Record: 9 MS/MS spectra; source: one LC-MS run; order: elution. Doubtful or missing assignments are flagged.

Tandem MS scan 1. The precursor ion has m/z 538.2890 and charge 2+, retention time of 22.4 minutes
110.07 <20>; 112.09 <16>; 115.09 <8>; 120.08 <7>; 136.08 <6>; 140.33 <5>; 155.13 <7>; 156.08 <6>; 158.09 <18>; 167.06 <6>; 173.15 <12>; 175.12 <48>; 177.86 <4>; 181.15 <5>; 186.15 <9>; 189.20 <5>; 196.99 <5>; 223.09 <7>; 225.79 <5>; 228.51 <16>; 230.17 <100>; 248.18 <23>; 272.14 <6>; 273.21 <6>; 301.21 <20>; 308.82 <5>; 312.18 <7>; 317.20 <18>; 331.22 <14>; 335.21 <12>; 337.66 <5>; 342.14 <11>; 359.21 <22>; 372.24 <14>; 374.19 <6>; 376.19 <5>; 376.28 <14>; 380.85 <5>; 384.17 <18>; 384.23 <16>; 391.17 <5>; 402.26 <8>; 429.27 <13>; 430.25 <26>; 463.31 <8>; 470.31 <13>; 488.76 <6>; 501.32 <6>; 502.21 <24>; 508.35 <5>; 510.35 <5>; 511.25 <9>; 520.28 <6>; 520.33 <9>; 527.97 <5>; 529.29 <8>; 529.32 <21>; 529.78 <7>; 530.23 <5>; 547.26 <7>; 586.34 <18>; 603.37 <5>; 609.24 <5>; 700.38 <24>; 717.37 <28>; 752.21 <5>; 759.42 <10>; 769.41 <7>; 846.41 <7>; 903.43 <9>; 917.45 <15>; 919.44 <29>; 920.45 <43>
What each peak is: 112.09 (imm(R-17)), 158.09 (y1-17), 175.12 (y1), 230.17 (cleaved tag), 272.14 (y2-17), 331.22 (a1), 359.21 (b1), 376.19 (y3), 402.26 (a2), 430.25 (b2), 501.32 (a3), 529.29 (parent-18^2), 529.32 (b3), 529.78 (parent-17^2), 530.23 (y5-17), 547.26 (y5), 586.34 (b4), 700.38 (b5), 717.37 (y7), 769.41 (b6-18)
Call: (+229.16)-EAVGNSNR, 75%; another sequence or form, 25%
Precursor neutral mass: 1074.563 Da

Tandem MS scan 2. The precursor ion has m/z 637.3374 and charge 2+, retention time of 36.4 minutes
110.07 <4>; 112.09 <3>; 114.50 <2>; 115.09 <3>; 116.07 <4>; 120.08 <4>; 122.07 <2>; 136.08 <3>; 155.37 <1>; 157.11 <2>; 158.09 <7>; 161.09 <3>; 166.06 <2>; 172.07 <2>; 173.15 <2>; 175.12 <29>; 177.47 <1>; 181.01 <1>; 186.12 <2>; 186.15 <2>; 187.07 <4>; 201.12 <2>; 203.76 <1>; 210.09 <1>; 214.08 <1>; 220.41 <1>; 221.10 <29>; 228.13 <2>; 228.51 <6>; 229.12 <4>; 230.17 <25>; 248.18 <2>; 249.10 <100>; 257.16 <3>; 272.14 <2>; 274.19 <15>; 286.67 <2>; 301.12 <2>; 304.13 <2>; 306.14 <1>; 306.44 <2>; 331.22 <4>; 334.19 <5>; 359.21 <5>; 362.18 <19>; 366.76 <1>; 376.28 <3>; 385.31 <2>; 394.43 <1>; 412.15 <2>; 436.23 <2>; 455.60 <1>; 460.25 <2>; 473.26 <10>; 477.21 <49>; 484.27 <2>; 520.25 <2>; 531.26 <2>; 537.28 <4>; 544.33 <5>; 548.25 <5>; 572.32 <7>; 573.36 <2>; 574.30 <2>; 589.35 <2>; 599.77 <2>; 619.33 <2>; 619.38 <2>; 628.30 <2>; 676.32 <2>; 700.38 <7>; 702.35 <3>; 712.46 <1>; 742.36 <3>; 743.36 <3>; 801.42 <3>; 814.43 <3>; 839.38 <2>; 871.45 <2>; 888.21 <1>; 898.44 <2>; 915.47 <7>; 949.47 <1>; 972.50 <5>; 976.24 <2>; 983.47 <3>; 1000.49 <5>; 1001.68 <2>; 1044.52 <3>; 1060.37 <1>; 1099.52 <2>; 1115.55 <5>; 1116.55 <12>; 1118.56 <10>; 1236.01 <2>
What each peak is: 112.09 (imm(R-17)), 157.11 (y1-18), 158.09 (y1-17), 175.12 (y1), 230.17 (cleaved tag), 257.16 (y2-17), 274.19 (y2), 301.12 (int(NGE)), 331.22 (a1), 359.21 (b1), 460.25 (y4), 473.26 (b2), 544.33 (a3), 572.32 (b3), 574.30 (y5), 700.38 (b4), 702.35 (y6), 801.42 (y7), 814.43 (b5), 871.45 (b6), 898.44 (y8-17), 915.47 (y8), 972.50 (a7), 983.47 (b7-17), 1000.49 (b7)
Call: (+229.16)-ENVQNGEVR, 99%
Precursor error: -1.8 ppm | Protein match: Inosine-5'-monophosphate dehydrogenase 4 (IMD4, P50094) | Species: Saccharomyces cerevisiae | Precursor neutral mass: 1272.660 Da

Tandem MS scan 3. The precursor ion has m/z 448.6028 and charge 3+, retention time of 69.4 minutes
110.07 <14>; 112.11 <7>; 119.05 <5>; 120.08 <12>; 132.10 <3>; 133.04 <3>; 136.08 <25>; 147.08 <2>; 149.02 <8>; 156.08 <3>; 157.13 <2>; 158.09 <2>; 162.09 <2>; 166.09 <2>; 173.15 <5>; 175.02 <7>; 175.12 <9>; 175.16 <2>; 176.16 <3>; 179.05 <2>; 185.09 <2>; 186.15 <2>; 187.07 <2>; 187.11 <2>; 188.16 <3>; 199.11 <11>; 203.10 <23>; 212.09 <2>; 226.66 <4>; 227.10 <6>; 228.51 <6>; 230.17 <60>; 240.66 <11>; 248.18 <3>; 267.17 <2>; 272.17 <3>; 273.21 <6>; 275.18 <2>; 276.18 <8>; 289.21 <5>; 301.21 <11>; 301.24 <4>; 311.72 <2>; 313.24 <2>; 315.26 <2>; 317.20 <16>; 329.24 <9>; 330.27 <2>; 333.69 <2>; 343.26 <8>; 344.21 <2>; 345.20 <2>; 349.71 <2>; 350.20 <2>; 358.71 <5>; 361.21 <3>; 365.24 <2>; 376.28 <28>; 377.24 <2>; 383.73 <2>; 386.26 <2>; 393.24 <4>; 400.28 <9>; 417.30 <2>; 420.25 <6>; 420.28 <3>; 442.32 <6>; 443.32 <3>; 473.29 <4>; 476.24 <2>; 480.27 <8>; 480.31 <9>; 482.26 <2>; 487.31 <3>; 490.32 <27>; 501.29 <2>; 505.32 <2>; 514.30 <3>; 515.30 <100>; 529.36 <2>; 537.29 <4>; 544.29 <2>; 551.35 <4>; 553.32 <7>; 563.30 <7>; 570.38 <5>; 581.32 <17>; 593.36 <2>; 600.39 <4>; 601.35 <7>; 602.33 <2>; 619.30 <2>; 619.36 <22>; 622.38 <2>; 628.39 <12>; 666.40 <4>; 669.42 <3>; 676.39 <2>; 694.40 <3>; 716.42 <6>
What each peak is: 230.17 (cleaved tag), 301.24 (a1), 329.24 (b1), 349.71 (y4-18^2), 350.20 (y4-17^2), 358.71 (y4^2), 376.28 (y1), 400.28 (b2), 473.29 (y2-17), 487.31 (a3), 490.32 (y2), 515.30 (b3), 600.39 (a4), 601.35 (y3-18), 602.33 (y3-17), 619.36 (y3), 628.39 (b4), 716.42 (y4)
Call: (+229.16)-VADIPENK(+229.16), 98%
Precursor error: +0.3 ppm | Protein match: Uncharacterized protein YMR315W (YMR315W, Q04869) | Species: Saccharomyces cerevisiae | Precursor neutral mass: 1342.787 Da

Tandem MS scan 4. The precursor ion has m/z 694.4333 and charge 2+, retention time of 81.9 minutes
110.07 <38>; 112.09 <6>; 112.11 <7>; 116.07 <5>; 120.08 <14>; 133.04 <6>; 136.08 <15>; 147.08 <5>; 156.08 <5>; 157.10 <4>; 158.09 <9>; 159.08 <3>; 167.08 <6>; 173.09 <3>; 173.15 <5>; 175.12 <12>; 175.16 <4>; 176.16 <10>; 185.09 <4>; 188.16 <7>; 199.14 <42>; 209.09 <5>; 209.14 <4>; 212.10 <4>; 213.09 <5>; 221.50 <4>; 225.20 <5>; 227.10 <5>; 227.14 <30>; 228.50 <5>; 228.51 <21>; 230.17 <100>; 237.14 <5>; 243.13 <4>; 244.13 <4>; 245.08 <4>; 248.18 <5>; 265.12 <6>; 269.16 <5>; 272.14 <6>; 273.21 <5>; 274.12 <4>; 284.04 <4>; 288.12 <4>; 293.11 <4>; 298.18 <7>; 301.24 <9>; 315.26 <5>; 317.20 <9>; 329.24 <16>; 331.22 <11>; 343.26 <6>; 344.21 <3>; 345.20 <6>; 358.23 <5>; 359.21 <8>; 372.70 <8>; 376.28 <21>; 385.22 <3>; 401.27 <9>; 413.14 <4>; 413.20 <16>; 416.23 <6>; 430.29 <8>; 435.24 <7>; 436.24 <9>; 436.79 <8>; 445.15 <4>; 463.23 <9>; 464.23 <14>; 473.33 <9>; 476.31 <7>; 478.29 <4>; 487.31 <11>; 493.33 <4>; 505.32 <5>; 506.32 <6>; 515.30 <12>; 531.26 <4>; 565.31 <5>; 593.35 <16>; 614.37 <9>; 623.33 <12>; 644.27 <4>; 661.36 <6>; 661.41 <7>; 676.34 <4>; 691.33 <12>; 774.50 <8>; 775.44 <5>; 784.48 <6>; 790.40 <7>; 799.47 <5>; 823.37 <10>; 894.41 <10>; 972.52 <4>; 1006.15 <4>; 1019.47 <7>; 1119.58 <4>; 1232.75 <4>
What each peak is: 230.17 (cleaved tag), 331.22 (a1), 359.21 (b1), 376.28 (y1), 416.23 (b2), 487.31 (a3), 505.32 (y2), 506.32 (y8-18^2), 515.30 (b3), 614.37 (b4), 661.41 (y4), 774.50 (y5), 784.48 (b6)
Call: (+229.16)-EGVVLGVEK(+229.16), 90%
Precursor error: +2.3 ppm | Protein match: Proteasome subunit alpha type-5 (PUP2, P32379) | Species: Saccharomyces cerevisiae | Precursor neutral mass: 1386.852 Da

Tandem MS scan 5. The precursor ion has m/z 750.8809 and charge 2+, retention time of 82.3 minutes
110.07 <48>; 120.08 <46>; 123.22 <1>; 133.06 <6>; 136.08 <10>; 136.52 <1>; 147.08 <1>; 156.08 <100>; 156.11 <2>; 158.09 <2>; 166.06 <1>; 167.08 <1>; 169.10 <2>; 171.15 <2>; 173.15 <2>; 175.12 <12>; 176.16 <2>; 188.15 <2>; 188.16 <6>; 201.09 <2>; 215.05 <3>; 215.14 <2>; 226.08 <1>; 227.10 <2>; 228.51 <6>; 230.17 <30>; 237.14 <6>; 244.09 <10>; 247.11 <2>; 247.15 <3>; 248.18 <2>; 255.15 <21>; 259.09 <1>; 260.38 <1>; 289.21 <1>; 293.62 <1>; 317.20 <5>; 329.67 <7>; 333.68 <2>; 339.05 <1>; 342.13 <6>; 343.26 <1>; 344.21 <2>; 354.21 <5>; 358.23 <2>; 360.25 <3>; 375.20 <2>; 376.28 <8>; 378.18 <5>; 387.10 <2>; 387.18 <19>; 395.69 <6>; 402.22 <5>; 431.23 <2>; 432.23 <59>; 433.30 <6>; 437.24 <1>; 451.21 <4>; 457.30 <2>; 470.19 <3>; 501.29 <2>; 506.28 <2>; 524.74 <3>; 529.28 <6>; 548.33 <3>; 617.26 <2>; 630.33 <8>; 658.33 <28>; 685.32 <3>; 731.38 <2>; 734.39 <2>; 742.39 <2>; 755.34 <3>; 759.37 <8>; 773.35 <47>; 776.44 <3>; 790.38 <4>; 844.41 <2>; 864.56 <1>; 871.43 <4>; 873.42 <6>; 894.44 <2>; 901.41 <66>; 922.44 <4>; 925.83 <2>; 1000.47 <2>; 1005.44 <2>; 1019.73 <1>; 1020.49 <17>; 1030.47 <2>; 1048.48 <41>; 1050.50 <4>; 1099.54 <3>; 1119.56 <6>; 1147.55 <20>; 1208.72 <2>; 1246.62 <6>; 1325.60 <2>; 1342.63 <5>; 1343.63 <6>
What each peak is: 136.08 (imm(Y)), 158.09 (y1-17), 175.12 (y1), 230.17 (cleaved tag), 402.22 (b2), 501.29 (b3), 630.33 (b4), 731.38 (a5), 742.39 (y5), 759.37 (b5), 871.43 (y6), 894.44 (a6), 922.44 (b6), 1000.47 (y7), 1050.50 (b7), 1099.54 (y8)
Call: (+229.16)-GDVEEYQYLR, 90%
Precursor error: +0.9 ppm | Protein match: Alpha,alpha-trehalose-phosphate synthase [UDP-forming] 56 kDa subunit (TPS1, Q00764) | Species: Saccharomyces cerevisiae | Precursor neutral mass: 1499.747 Da

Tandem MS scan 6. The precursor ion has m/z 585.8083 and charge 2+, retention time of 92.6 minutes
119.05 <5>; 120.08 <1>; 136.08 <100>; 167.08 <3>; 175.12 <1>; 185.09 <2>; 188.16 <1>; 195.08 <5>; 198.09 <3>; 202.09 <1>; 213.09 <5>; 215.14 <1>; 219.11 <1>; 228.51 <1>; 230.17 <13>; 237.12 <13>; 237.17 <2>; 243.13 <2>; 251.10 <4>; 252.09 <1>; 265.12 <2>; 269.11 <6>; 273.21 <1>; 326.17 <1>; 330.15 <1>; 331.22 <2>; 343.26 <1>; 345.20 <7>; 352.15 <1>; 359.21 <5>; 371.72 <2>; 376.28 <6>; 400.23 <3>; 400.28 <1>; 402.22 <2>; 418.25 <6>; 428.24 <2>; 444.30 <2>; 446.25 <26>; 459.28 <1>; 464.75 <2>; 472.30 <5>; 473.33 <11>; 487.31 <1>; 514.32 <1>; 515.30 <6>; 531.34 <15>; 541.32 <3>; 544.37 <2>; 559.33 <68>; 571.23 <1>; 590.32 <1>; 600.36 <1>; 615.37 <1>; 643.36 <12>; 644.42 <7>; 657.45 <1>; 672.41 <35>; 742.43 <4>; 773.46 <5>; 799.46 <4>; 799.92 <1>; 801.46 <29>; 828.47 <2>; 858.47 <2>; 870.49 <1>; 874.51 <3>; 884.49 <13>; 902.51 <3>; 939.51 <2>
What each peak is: 136.08 (imm(Y)), 215.14 (int(TL)), 230.17 (cleaved tag), 237.12 (int(TY-28)), 243.13 (int(IE)), 251.10 (y2-18), 265.12 (int(TY)), 269.11 (y2), 345.20 (b1), 352.15 (y3-18), 418.25 (a2), 428.24 (b2-18), 446.25 (b2), 531.34 (a3), 541.32 (b3-18), 559.33 (b3), 644.42 (a4), 672.41 (b4), 773.46 (a5), 801.46 (b5), 874.51 (a6), 884.49 (b6-18), 902.51 (b6)
Call: (+229.16)-DTLIETYS, 85%; another sequence or form, 15%
Precursor error: +0.1 ppm | Protein match: Eukaryotic translation initiation factor 6 (TIF6, Q12522) | Species: Saccharomyces cerevisiae | Precursor neutral mass: 1169.602 Da

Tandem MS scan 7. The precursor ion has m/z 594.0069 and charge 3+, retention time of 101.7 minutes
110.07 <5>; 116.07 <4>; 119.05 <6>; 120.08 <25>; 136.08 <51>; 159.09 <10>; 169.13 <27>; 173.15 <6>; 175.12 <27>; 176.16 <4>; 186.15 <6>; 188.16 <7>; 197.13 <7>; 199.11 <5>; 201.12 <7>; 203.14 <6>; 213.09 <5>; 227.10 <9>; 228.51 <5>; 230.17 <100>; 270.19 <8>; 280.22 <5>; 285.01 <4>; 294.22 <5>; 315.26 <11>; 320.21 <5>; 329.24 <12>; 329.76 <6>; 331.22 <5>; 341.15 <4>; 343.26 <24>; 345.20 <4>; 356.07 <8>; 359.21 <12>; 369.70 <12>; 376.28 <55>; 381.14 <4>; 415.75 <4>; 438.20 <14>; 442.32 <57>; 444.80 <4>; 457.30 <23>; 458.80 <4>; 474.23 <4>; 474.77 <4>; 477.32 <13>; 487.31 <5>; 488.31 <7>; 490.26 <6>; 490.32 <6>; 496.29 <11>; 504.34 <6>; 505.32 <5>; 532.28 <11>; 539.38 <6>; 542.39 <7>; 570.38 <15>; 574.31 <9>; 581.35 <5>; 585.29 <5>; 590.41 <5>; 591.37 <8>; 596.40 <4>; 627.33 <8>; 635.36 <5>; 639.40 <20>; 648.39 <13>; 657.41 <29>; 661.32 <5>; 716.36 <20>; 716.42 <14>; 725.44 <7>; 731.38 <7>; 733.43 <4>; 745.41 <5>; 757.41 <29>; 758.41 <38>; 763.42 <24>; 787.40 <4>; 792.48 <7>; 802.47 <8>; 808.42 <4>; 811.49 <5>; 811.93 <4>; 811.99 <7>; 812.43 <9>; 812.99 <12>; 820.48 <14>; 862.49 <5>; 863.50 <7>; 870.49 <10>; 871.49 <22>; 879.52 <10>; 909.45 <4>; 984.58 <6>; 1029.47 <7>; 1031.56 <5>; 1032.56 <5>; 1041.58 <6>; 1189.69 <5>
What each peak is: 230.17 (cleaved tag), 329.24 (b1), 376.28 (y1), 415.75 (y5^2), 487.31 (y2-18), 505.32 (y2), 539.38 (b3), 596.40 (b4), 725.44 (b5), 733.43 (y4)
Call: (+229.16)-VPIGEQPPDIEK(+229.16), 80%; another sequence or form, 20%
Precursor neutral mass: 1778.999 Da

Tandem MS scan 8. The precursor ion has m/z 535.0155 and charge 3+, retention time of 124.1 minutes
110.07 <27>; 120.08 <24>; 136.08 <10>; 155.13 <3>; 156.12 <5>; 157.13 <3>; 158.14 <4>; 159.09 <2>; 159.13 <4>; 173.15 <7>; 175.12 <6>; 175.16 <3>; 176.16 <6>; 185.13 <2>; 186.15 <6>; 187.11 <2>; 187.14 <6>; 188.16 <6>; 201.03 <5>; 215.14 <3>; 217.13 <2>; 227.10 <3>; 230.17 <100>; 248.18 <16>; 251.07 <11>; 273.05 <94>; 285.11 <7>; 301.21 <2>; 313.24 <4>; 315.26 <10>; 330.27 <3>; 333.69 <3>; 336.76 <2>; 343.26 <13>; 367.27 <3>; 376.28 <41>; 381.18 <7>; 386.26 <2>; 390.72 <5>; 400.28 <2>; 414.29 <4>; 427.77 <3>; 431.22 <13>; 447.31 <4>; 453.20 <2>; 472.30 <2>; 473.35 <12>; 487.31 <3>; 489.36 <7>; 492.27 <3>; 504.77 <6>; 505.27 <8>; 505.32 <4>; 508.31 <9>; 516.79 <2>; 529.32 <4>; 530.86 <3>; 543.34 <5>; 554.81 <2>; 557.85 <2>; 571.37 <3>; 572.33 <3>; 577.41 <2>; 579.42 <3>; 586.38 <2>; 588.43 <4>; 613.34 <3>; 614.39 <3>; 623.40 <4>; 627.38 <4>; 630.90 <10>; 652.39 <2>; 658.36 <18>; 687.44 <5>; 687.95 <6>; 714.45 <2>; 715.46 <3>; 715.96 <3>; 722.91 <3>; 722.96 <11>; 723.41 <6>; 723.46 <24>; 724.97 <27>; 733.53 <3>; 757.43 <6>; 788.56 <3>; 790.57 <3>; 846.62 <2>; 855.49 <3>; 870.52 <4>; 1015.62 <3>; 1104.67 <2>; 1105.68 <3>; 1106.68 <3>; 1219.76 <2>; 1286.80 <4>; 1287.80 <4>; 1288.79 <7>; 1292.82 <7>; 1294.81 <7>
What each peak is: 230.17 (cleaved tag), 315.26 (a1), 343.26 (b1), 367.27 (y2^2), 376.28 (y1), 414.29 (b2), 473.35 (y4^2), 530.86 (y5^2), 543.34 (b3), 586.38 (y6-18^2), 614.39 (b7^2), 630.90 (y7^2), 658.36 (b4), 733.53 (y2), 757.43 (b5), 846.62 (y3), 870.52 (b6)
Call: (+229.16)-LAEDVLK(+229.16)K(+229.16), 95%
Precursor error: -4.9 ppm | Protein match: Mannose-1-phosphate guanyltransferase (PSA1, P41940) | Species: Saccharomyces cerevisiae | Precursor neutral mass: 1602.025 Da

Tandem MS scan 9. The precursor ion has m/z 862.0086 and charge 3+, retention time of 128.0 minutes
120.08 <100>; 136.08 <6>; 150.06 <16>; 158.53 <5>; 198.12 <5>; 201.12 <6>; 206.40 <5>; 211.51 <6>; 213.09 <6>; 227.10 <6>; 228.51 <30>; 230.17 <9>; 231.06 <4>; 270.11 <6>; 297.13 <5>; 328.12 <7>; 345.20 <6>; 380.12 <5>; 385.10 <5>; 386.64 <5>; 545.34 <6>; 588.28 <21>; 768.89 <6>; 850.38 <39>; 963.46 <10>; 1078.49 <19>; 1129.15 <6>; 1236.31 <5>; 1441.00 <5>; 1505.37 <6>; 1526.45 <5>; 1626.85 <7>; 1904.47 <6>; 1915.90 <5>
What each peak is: 120.08 (imm(F)), 150.06 (y1), 213.09 (int(PD)), 230.17 (cleaved tag), 231.06 (int(DD)), 270.11 (int(DGP)), 297.13 (y2), 328.12 (int(PDD)), 345.20 (b1), 588.28 (b3), 850.38 (b5), 963.46 (b6), 1078.49 (b7)
Call: (+229.16)-DQDFDLDGPDDFEFGDDDFM, 90%
Precursor error: -2.7 ppm | Protein match: Eukaryotic translation initiation factor 3 subunit J (HCR1, Q05775) | Species: Saccharomyces cerevisiae | Precursor neutral mass: 2583.004 Da

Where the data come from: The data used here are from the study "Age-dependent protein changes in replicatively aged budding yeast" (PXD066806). The specimen is from Saccharomyces cerevisiae. The study asks which nuclear proteins change in abundance in the earliest stages of replicative aging in budding yeast. Nuclei from young daughter cells (about 0-2 generations) and moderately aged mother cells (about 6-7 generations) from mini-chemostat aging devices were compared by TMT proteomics, with 5 biological replicates per group multiplexed together. The sample: strain: BY4743 (diploid); material: isolated nuclei. Peptides were produced with trypsin as the protease. MS/MS acquired on Q Exactive.